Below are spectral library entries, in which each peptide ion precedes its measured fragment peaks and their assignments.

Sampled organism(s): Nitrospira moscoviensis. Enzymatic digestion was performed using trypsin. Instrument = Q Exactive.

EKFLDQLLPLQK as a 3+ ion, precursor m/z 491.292
102.056 7 a1
110.072 11
112.087 4
115.076 7
115.087 3
119.050 4
120.058 42
120.081 82 F immonium
120.090 5
123.081 7
123.117 5
129.066 11
129.103 40 y1-H2O
130.066 5
130.087 12 y1-NH3
133.062 4
136.076 9
141.067 3
143.119 3
147.076 4
147.113 11 y1
166.087 4
173.129 5
175.119 23
183.149 29 int(LP-CO)
186.124 8
195.113 4
197.129 5
199.181 13 int(LL-CO)
201.124 9
209.026 3
211.144 27 int(LP)
213.123 4
219.151 5
221.362 5
222.124 6
227.176 6 int(LL)
233.165 16 int(FL-CO)
234.124 4
237.111 7
237.147 6
239.151 8
240.135 22 b2-H2O
242.150 9 int(QL)
243.158 14 y4++
244.094 11 int(DQ)
247.144 5
257.161 24 y2-H2O
258.145 48 b2
261.160 9 int(FL)
265.154 8
275.172 33 y2
277.109 6
277.142 11
279.087 27
290.146 6
301.185 4
307.113 14
308.162 4 b5-H2O++
309.131 5
311.208 4
339.203 25 int(PLQ)
348.155 3
351.166 4
353.219 6
357.177 5 int(LDQ)
357.217 7
359.210 4
369.191 5
371.230 4 y3-NH3
376.189 6 int(FLD)
387.203 9 b3-H2O
388.255 15 y3
403.231 8
405.214 6 b3
430.188 4
464.249 4
467.295 5 y4-H2O
472.293 5
476.247 4
485.309 100 y4
498.236 5
500.287 10 b4-H2O
504.247 4 int(FLDQ)
518.294 4 b4
579.277 4
597.299 4
598.394 19 y5
615.311 8 b5-H2O
616.323 3
632.340 4
633.331 5 b5
665.339 4
711.474 5 y6
726.347 8
743.368 10 b6-H2O
753.332 6
761.385 6 b6
856.457 6 b7-H2O
1347.982 3
Estimated probability: 0.99

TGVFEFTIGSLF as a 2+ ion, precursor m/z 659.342
95.050 2
97.029 2
99.045 6
101.071 3
102.056 4 E immonium
102.069 2
103.040 3
103.055 4
110.072 5
111.045 2
113.060 2
117.587 2
120.081 100 F immonium
122.061 2
129.103 16
131.049 2
131.082 2 a2
133.087 10
136.076 9
139.076 3
141.067 2 b2-H2O
141.104 3
143.118 5 int(IG-CO)
145.062 3 int(GS)
149.060 3
150.092 3
155.071 8
155.119 2
159.077 11 b2
159.089 2
162.093 2
166.087 67 y1
169.098 4
169.134 2
171.113 5 int(IG)
171.149 3
173.081 3
173.129 9 int(SL-CO)
175.119 5
177.113 3
183.114 2 int(SL-H2O)
185.165 4
187.145 4 int(TI-CO)
197.130 3 int(TI-H2O)
201.088 4
201.124 6 int(SL)
205.099 2
213.124 6
215.139 5 int(TI)
219.150 2 int(VF-CO)
230.150 4 a3
231.114 3 int(FT-H2O)
238.107 2
239.212 12
240.135 18 b3-H2O
247.145 3 int(VF)
249.123 10 int(FT)
250.107 3
258.146 22 b3
272.172 5
277.119 21 int(FE)
279.172 15 y2
286.141 2
310.141 2
323.170 3
331.168 3
341.182 7
342.145 3
347.144 2
353.221 2
359.196 3 int(TIGS)
360.156 6 int(EFT-H2O)
369.177 2
371.230 3 int(IGSL)
377.216 2 a4
378.168 3 int(EFT)
405.215 8 b4
412.164 2
417.178 2
424.187 5 int(FEF)
454.266 4
461.124 2
470.356 2
488.248 4
489.240 2
506.260 5 a5
507.225 4
516.245 5 b5-H2O
534.256 5 b5
600.268 2
617.293 5
636.302 3
653.323 2
663.307 2 b6-H2O
681.319 2 b6
746.342 5
754.379 2 a7
764.360 9 b7-H2O
782.365 4 b7
836.151 2
Estimated probability: 0.99